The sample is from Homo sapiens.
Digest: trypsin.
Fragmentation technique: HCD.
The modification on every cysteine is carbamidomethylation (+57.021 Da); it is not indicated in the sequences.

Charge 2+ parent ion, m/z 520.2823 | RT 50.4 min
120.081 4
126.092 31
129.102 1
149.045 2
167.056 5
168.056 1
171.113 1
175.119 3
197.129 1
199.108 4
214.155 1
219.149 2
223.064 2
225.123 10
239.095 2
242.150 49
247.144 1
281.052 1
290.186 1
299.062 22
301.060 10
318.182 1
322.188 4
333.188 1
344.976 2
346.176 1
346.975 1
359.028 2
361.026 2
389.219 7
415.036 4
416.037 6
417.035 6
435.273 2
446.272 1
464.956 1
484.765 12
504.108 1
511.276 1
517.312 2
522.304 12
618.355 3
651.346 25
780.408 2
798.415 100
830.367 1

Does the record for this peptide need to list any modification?
Yes, it has acetylation on the N-terminus.

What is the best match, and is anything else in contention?
(+42.01)-AKFESLFR (confidence 0.90); AK(+42.01)FESLFR (confidence 0.05)

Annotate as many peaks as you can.
  120.081 F immonium
  175.119 y1
  214.155 a2
  225.123 b2-NH3
  242.150 b2
  322.188 y2
  389.219 b3
  435.273 y3
  511.276 parent-H2O 2+
  522.304 y4
  651.346 y5
  780.408 y6-H2O
  798.415 y6

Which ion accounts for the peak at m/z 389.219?
The peak at m/z 389.219 is assigned to b3, which represents the first 3 residues (AKF), charge 1+.

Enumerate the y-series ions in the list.
y1, y2, y3, y4, y5 and y6.

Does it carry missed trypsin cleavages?
Missed cleavages: 1; C-terminal to K2.

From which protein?
Calcipressin-1 (RCAN1, P53805), residues 85 to 92.